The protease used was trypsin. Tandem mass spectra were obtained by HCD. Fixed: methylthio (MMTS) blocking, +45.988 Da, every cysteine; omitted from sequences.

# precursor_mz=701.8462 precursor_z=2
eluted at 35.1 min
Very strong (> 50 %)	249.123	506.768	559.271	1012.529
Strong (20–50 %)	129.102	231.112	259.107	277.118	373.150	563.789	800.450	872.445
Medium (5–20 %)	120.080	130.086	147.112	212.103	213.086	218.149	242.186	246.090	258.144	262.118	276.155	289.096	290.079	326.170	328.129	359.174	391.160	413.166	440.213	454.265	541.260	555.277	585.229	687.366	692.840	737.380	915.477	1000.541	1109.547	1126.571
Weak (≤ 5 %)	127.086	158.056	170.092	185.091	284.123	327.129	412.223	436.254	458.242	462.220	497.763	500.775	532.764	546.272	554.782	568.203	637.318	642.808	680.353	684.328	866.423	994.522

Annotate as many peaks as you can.
y1 (147.112), y2 (276.155), y4 (462.220), y5 (559.271), y6 (687.366), y7 (800.450), y8 (915.477), y8^2 (458.242), y9 (1012.529), y9^2 (506.768), y10 (1126.571), y10^2 (563.789), y11^2 (637.318), b2 (277.118), b3 (391.160), y1-18 (129.102), y1-17 (130.086), y2-18 (258.144), y5-18 (541.260), y9-18 (994.522), y9-18^2 (497.763), y10-18^2 (554.782), b2-18 (259.107), b3-18 (373.150), b5-18 (585.229), a2 (249.123), parent-18^2 (692.840), int(PD-28) (185.091), int(NP) (212.103), int(PD) (213.086), int(LK) (242.186), int(FN) (262.118), int(PGE) (284.123), int(PDL) (326.170), int(NPD) (327.129), int(FNP) (359.174), int(PGEE) (413.166), int(NPDL) (440.213), int(PDLK) (454.265), F immonium (120.080)

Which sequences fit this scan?
EFNPDLKPGEEK
Confidence: very strong, 99%

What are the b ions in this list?
b2 and b3.

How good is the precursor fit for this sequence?
Theoretical m/z 701.8461; mass error +0.2 ppm.